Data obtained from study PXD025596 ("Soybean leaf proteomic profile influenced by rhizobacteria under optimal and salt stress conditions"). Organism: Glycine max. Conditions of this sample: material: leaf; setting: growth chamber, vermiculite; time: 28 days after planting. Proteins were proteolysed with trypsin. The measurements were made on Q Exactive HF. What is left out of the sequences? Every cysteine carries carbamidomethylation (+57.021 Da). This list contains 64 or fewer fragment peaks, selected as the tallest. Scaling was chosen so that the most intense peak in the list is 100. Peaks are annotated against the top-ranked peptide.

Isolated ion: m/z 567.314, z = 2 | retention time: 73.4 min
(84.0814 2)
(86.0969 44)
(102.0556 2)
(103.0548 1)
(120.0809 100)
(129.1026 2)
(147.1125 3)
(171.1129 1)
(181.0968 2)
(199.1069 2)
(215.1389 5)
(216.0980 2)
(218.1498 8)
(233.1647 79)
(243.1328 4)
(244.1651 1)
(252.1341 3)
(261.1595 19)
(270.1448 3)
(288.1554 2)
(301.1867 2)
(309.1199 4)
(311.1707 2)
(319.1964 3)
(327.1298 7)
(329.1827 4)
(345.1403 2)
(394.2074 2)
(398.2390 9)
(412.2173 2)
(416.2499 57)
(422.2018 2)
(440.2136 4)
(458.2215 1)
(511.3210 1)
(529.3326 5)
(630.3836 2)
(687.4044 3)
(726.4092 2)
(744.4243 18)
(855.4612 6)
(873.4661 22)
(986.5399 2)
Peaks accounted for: {"imm. K-NH3": 84.0814, "imm. L/I": 86.0969, "imm. E": 102.0556, "imm. F": 120.0809, "y1-H2O": 129.1026, "y1": 147.1125, "PT-CO internal": 171.1129, "PT-H2O internal": 181.0968, "PT internal": 199.1069, "TL internal": 215.1389, "GGT internal": 216.0980, "y2": 218.1498, "a2": 233.1647, "LE internal": 243.1328, "PTA-H2O internal": 252.1341, "b2": 261.1595, "PTA internal": 270.1448, "y3-H2O": 301.1867, "y3": 319.1964, "GGTL internal": 329.1827, "EGGT internal": 345.1403, "y4-H2O": 398.2390, "y4": 416.2499, "y5-H2O": 511.3210, "y5": 529.3326, "y6": 630.3836, "y7": 687.4044, "y8-H2O": 726.4092, "y8": 744.4243, "y9-H2O": 855.4612, "y9": 873.4661}
Hits: {"FLEGGTLPTAK": 0.99}
Molecular formula: C52H84N12O16; Explained intensity: 93%; Cleavages seen: 9 of 10; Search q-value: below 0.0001; Neutral mass: 1132.613 Da; Residues whose order the peaks leave open: F1-L2